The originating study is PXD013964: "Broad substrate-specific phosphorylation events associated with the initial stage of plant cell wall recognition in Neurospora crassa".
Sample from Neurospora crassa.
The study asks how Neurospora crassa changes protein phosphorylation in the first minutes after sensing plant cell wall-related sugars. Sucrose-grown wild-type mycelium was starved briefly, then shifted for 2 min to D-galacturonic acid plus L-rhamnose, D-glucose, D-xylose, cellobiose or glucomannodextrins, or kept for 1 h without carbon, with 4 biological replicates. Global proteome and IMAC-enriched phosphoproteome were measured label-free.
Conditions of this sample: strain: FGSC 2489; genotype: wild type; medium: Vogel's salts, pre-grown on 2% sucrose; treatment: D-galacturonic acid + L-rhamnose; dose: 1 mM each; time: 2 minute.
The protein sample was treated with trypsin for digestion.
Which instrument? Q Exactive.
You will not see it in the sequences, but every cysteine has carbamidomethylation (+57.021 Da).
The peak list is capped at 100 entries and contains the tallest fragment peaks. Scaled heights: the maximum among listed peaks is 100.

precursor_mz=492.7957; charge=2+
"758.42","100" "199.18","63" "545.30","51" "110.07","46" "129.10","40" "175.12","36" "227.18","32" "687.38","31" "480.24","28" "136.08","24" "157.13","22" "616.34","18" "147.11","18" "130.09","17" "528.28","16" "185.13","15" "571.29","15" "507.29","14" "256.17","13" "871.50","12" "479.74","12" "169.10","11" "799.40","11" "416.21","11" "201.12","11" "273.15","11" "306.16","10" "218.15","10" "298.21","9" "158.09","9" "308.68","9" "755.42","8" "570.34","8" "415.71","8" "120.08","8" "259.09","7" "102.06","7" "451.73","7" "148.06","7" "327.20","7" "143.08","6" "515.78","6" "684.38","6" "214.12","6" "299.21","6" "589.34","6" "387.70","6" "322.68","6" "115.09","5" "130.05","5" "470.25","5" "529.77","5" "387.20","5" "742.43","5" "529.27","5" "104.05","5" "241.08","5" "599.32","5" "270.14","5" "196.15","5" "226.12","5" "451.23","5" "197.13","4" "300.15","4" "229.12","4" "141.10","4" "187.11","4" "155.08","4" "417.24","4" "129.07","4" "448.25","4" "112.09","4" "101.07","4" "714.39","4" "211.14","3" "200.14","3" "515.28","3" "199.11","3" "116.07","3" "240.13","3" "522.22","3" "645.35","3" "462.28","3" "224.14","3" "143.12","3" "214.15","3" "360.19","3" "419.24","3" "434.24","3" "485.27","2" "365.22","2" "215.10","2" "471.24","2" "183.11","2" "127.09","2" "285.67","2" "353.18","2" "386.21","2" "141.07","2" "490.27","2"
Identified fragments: Imm-R-NH3 at 112.09, y1-NH3 at 158.09, y1 at 175.12, a2 at 199.18, internal AAA at 214.12, b2 at 227.18, internal AAP at 240.13, internal LAA at 256.17, internal PAT at 270.14, y5++ at 273.15, b3 at 298.21, internal LAAA at 327.20, y3-NH3 at 360.19, y4 at 448.25, y5-NH3 at 528.28, y5 at 545.30, y6-NH3 at 599.32, y6 at 616.34, y7 at 687.38, y8 at 758.42, y9 at 871.50
Plausible peptides:
1. ILAAAPATTR (0.99)
Modifications: none | Elemental formula: C43H77N13O13 | Theoretical neutral mass: 983.5764 Da | From protein: WD repeat containing protein 2 (NCU03944, Q7RZB7) | Residues the ladder does not order: A7-T9